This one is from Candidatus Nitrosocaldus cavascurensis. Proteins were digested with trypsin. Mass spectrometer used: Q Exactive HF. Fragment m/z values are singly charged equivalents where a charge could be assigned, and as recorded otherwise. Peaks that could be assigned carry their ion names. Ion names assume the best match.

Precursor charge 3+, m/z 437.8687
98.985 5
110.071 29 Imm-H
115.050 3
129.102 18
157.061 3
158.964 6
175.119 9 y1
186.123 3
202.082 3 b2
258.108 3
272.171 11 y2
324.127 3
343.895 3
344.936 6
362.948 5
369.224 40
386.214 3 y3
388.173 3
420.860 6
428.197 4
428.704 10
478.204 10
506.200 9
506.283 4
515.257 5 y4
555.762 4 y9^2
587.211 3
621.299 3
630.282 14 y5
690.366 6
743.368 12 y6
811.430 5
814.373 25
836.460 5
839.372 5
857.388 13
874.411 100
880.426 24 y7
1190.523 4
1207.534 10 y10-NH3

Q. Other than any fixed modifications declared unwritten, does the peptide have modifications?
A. None to report.

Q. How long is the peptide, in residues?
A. A total of 11 residues.

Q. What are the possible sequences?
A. SNTEHLDENPR
Match confidence: 99%

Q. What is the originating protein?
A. Putative adhesin (NCAV_1344, A0A2K5AS86), residues 165 to 175.

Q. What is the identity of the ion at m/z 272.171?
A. That's y2 at m/z 272.171, in other words the last 2 residues (PR), charge 1+.

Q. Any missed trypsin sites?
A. None.